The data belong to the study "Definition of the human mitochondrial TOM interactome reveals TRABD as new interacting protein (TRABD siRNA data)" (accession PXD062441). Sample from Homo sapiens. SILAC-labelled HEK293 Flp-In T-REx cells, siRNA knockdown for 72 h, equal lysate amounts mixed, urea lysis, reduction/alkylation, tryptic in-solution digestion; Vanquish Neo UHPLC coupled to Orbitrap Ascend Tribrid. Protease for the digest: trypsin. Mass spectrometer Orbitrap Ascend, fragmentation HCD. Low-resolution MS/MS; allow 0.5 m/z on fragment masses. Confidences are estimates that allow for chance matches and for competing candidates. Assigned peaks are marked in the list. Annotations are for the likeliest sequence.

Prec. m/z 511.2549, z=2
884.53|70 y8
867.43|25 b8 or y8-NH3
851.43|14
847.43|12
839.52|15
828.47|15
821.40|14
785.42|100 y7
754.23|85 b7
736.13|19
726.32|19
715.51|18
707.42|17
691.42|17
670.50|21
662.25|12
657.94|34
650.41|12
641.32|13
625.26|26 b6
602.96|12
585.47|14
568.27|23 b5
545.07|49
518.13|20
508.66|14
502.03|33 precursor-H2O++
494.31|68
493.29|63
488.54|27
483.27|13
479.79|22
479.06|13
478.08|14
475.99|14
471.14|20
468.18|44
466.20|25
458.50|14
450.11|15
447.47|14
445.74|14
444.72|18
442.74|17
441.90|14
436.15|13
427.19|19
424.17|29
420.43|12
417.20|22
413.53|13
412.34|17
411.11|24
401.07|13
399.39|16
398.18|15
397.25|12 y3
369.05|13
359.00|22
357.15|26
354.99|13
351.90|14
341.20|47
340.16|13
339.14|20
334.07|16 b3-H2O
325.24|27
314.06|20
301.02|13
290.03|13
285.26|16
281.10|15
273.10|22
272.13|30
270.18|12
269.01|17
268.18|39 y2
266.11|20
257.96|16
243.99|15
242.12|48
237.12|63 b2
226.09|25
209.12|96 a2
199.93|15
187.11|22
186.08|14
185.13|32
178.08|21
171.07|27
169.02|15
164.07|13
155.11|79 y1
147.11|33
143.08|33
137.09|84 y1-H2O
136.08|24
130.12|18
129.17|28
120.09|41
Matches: {"HVDSEGEIK[Label:13C(6)15N(2)]": 0.99}
Calculated monoisotopic mass: 1020.4967 Da
Share of listed intensity explained: 29%
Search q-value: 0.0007
From protein: Biotin--protein ligase (HLCS, P50747)
Taxon: Homo sapiens